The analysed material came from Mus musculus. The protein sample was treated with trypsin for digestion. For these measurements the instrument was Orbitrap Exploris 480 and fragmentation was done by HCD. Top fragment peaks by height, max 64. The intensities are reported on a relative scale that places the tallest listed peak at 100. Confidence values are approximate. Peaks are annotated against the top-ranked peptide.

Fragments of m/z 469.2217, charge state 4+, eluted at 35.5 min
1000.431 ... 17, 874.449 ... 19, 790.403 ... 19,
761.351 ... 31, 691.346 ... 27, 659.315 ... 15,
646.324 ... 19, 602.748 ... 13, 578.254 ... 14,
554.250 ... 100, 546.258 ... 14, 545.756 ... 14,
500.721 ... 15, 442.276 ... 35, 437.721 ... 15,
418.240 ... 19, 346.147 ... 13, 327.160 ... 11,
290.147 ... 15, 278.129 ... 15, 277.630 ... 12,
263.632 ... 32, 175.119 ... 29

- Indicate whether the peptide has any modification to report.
  No.

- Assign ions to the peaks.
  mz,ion
175.119,y1+ +R
290.147,y2+ +D
418.240,y3+ +K
646.324,y5+ +NN
761.351,y6+ +D
874.449,y7+ +I
437.721,y7++
545.756,y9++ +SE
554.250,b4+
277.630,b4++
327.160,b5++ +V
1000.431,b8+ +MSE
500.721,b8++
546.258,y9++ M+1

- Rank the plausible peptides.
  MREHVMSEIDNNKDR, high, 99%

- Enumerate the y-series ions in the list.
  y1, y2, y3, y5, y6, y7 and y9.